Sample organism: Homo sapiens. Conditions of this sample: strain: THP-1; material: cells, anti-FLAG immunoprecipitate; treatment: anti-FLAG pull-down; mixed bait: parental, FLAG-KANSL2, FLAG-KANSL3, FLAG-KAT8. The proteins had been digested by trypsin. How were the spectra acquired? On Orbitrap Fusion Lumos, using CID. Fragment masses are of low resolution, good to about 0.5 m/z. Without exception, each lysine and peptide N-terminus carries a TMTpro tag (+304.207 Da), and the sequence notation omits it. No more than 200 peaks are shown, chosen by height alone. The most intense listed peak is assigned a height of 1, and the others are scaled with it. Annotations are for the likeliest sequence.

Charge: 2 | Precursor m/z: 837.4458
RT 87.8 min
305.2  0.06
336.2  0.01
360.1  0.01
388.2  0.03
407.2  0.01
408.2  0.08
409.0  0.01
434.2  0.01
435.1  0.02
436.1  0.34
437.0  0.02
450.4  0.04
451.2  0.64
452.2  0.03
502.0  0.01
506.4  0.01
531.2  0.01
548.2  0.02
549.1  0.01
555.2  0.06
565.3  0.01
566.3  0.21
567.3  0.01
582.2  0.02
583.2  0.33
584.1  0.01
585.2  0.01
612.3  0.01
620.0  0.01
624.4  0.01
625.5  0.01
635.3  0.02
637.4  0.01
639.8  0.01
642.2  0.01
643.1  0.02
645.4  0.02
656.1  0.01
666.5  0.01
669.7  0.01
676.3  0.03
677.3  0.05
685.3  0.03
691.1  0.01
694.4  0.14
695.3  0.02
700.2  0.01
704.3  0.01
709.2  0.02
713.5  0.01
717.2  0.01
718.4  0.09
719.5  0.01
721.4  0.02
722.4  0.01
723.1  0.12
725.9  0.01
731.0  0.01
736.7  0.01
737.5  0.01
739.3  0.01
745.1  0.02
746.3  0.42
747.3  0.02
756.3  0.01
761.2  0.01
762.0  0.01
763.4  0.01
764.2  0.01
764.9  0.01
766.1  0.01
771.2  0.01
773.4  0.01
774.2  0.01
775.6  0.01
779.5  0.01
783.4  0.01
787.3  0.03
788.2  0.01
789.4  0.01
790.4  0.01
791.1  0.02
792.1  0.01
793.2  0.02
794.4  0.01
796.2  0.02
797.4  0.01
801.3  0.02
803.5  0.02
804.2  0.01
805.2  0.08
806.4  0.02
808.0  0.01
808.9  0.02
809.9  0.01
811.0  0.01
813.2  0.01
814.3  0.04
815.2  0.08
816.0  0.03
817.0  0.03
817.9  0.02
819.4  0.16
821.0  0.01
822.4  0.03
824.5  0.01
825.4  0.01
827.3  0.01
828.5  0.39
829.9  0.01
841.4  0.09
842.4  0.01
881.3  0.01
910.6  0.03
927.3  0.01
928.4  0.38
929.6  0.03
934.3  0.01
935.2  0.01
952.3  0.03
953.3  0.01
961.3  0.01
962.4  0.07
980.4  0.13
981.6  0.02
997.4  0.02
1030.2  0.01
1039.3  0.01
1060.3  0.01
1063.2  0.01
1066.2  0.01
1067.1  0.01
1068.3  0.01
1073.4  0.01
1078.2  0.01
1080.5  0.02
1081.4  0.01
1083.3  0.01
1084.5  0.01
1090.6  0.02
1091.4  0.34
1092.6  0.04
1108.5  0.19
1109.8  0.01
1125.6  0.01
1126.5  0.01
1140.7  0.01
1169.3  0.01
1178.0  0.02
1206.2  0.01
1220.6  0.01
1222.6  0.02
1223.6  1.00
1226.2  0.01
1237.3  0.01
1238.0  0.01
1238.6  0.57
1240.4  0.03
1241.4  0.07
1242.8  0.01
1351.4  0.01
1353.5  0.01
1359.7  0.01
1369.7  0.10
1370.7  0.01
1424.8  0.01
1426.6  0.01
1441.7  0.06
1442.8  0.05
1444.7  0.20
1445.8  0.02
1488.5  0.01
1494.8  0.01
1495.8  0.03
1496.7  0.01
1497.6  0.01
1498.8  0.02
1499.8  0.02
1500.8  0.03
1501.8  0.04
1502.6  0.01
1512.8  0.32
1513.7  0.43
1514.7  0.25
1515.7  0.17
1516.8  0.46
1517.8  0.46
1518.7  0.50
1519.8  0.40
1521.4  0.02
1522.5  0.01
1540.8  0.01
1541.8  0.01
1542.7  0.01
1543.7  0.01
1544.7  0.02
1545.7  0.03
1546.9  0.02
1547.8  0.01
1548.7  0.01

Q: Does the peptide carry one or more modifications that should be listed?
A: The answer is no.

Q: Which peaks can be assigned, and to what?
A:
  451.2 y1 +K
  566.3 y2 +D
  694.4 y3 +Q
  841.4 y4 +F
  928.4 y5 +S
  1091.4 y6 +Y
  1238.6 y7 +F
  436.1 b1 +M
  583.2 b2 +F
  746.3 b3 +Y
  980.4 b5 +SF
  1108.5 b6 +Q
  1223.6 b7 +D
  676.3 y3-H2O
  677.3 y3-NH3
  962.4 b5-H2O
  408.2 a1
  555.2 a2
  718.4 a3
  828.5 precursor-H2O++
  437.0 b1 isotope
  452.2 y1 isotope
  567.3 y2 isotope
  584.1 b2 isotope
  695.3 y3 isotope
  747.3 b3 isotope
  842.4 y4 isotope
  929.6 y5 isotope
  1092.6 y6 isotope

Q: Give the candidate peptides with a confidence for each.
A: MFYSFQDK
Posterior probability: 99%

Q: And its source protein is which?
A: Serine/threonine-protein kinase 38 (STK38, Q15208), residues 152 to 159 (other genes whose proteins hold it: 1).

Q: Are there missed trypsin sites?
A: None present.